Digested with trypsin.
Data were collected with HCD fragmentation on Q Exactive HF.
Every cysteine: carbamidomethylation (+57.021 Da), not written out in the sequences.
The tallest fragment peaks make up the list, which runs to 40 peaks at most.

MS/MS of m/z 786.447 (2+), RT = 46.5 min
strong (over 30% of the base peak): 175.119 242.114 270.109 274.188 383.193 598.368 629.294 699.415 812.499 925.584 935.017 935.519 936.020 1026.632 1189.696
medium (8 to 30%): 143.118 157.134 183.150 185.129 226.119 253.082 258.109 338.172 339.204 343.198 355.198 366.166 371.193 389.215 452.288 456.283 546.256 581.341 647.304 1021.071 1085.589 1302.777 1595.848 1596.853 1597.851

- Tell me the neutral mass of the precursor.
  Subtract 1.00728 from the m/z and multiply the result by 2: 1570.879 Da.

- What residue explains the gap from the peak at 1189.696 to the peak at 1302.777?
  With a residue mass of 113.084, leucine or isoleucine (L/I) matches the gap of 113.081.

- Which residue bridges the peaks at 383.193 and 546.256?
  The gap comes to 163.063. The residue that fits is tyrosine (Y), residue mass 163.063.

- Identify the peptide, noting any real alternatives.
  GDPIYTIITPNVLR, 99%

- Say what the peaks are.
  175.119 = y1, 598.368 = y5, 699.415 = y6, 812.499 = y7, 925.584 = y8, 1026.632 = y9, 1189.696 = y10, 1302.777 = y11, 270.109 = b3, 383.193 = b4, 546.256 = b5, 647.304 = b6, 581.341 = y5-NH3, 629.294 = b6-H2O, 242.114 = a3, 355.198 = a4

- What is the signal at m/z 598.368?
  m/z 598.368 is due to y5, that is, the last 5 residues (PNVLR), charge 1+.

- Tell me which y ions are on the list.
  y1, y5, y6, y7, y8, y9, y10 and y11.

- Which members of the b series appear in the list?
  b3, b4, b5 and b6.